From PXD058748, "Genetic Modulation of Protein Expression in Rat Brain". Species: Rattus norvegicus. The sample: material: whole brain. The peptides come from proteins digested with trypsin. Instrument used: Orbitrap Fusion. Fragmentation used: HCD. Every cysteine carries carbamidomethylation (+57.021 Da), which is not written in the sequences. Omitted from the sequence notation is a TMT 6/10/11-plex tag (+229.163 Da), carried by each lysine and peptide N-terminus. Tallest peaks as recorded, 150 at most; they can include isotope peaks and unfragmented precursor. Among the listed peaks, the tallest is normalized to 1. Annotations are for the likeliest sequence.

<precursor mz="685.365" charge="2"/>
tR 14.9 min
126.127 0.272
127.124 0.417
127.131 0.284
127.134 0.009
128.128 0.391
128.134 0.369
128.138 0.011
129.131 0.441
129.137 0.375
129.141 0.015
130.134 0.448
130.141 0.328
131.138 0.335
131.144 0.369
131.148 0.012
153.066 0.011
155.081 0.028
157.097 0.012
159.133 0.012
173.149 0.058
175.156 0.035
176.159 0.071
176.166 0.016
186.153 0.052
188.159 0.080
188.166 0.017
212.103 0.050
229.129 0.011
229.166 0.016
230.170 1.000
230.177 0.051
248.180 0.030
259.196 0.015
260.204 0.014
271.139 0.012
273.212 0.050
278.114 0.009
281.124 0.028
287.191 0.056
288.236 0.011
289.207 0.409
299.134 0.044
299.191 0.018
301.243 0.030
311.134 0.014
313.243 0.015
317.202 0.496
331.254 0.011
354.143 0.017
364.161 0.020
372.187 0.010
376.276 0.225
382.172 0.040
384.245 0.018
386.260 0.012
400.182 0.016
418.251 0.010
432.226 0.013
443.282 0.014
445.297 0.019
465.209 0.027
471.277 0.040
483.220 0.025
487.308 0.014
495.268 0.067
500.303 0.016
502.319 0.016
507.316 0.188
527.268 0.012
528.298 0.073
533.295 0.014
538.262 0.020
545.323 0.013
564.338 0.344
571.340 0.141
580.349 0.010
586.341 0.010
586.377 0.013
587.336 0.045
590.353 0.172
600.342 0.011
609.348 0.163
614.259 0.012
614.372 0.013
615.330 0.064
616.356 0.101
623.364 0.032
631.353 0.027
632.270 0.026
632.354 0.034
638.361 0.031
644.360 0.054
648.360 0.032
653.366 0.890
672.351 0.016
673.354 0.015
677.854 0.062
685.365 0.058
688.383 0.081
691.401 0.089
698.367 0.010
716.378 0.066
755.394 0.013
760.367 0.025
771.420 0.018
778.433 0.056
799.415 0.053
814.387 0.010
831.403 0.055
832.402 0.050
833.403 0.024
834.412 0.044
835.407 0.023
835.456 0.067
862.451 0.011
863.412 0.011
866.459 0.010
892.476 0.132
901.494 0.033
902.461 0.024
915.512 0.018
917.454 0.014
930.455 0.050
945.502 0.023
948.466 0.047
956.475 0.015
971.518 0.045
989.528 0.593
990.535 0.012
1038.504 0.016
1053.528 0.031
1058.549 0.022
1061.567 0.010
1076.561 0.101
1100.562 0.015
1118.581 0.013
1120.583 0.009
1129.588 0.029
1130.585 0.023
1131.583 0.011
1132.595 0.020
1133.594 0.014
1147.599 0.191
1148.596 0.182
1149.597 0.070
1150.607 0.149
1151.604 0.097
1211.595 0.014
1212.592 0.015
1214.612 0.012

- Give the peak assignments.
  y1+ at 376.276 | y2+ at 507.316 | y4+ at 755.394 | y7+ at 956.475 | y8+ at 1053.528 | y8++ at 527.268 | b1+ at 317.202 | b3+ at 471.277 | b4+ at 528.298 | b5+ at 615.330 | b6+ at 716.378 | b7+ at 863.412 | y3-CH4SO+ at 590.353 | y4-CH4SO+ at 691.401 | y5-CH4SO+ at 778.433 | y6-CH4SO+ at 835.456 | y7-CH4SO+ at 892.476 | y8-CH4SO+ at 989.528 | y8-CH4SO++ at 495.268 | b6-H2O+ at 698.367 | b7-CH4SO+ at 799.415 | b8-CH4SO+ at 930.455 | a1+ at 289.207 | a2+ at 386.260 | a3+ at 443.282 | a4+ at 500.303 | a5+ at 587.336 | a6+ at 688.383 | precursor-CH4SO++ at 653.366 | precursor++ at 685.365 | internal PGG at 212.103 | internal PGGS at 299.134 | internal PGGST at 400.182 | cleaved tag at 230.170 | reporter ion at 126.127 | reporter ion at 127.124 | reporter ion at 127.131 | reporter ion at 127.134 | reporter ion at 128.128 | reporter ion at 128.134 | reporter ion at 128.138 | reporter ion at 129.131 | reporter ion at 129.137 | reporter ion at 129.141 | reporter ion at 130.134 | reporter ion at 130.141 | reporter ion at 131.138 | reporter ion at 131.144 | reporter ion at 131.148 | y8-CH4SO+ iso1 at 990.535

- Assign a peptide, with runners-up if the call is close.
  SPGGSTM(+15.99)MK
Chance of being right: 0.99

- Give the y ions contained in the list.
  y1, y2, y4, y7 and y8.

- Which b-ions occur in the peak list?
  b1, b3, b4, b5, b6 and b7.

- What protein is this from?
  Paralemmin-1 (Palm, Q920Q0), residues 157 to 165.

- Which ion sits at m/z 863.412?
  The ion at m/z 863.412 is b7+, corresponding to the first 7 residues (SPGGSTM), charge 1+.